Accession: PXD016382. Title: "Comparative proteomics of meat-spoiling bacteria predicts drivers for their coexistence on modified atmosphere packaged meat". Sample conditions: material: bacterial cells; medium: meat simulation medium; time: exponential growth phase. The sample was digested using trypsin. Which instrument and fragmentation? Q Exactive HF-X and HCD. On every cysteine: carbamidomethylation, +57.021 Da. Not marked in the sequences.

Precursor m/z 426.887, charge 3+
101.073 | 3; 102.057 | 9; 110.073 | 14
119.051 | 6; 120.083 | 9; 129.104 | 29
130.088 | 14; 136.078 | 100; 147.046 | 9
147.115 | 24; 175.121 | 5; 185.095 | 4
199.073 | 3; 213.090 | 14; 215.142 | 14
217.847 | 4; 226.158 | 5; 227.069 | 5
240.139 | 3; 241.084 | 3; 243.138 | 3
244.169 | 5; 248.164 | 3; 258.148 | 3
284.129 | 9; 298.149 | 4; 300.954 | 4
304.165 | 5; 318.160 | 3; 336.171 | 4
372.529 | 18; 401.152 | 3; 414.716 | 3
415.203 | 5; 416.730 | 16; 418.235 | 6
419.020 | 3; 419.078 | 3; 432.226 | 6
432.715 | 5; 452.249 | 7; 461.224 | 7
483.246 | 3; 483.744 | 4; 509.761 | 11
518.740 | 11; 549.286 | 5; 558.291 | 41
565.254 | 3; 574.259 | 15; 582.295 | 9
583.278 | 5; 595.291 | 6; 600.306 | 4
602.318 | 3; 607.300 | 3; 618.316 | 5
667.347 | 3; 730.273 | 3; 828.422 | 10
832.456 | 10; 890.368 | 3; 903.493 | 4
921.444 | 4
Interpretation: YPDAPKEETTK (confidence 0.99)
Chemical formula: C56H87N13O21; Share of listed intensity explained: 59%; Bond coverage: 7 of 10; Observed mass: 1277.639 Da; Residues whose order the peaks leave open: P5-K6, E7-T9
Peaks accounted for:
ion	m/z
y1 +K	147.12
y2 +T	248.16
y5 +EET	607.30
y7 +PK	832.46
y7^2	416.73
y8 +A	903.49
y8^2	452.25
y9^2 +D	509.76
y10^2 +P	558.29
y10^3	372.53
y1-H2O	129.10
y1-NH3	130.09
y10-H2O^2	549.29
internal PD-CO	185.10
internal PD	213.09
internal PK	226.16
internal KE-H2O	240.14
internal KE	258.15
internal PDA	284.13
immonium E	102.06
immonium Y	136.08